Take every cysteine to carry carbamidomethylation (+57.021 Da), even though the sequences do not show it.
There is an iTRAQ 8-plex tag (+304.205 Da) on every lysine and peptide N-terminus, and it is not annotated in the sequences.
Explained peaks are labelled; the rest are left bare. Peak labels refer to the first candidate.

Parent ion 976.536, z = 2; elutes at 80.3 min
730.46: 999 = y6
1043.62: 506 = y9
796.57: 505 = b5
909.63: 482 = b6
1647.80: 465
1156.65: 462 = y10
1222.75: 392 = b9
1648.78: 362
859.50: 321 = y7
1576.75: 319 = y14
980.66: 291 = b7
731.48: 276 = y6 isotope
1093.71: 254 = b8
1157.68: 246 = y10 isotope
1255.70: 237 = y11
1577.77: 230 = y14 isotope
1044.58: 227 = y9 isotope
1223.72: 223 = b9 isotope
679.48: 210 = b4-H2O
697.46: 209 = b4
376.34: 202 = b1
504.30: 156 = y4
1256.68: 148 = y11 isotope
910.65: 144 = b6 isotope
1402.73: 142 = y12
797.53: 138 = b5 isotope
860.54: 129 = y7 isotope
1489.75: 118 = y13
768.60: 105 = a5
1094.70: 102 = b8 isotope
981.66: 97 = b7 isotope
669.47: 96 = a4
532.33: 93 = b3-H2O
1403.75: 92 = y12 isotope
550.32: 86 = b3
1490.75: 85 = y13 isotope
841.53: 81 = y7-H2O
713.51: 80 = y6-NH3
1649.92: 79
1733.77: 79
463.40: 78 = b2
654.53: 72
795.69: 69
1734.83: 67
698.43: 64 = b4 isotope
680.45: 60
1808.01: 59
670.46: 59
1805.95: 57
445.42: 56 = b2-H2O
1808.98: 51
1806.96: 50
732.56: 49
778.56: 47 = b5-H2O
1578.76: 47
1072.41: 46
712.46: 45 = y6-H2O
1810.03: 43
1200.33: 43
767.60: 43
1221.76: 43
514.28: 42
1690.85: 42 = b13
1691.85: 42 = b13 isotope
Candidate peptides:
1) ASSFVLALEPELESR - 0.99
Calculated monoisotopic mass: 1951.0569 Da
Matched intensity: 82%
Backbone bonds with an ion: 11 of 14
Protein match: Dolichyl-diphosphooligosaccharide--protein glycosyltransferase subunit 1 (Rpn1, P07153)
Location: 64-78
Precursor neutral mass: 1951.057 Da
Order taken from the database: P10-E11, L12-E13, S14-R15

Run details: Source organism: Rattus rattus. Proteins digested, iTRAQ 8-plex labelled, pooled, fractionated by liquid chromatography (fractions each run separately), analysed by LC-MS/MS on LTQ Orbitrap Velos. The digesting enzyme was trypsin. The instrument in this experiment was LTQ Orbitrap Velos; ions were fragmented by CID. The fragment scans are low resolution (about ±0.5 m/z).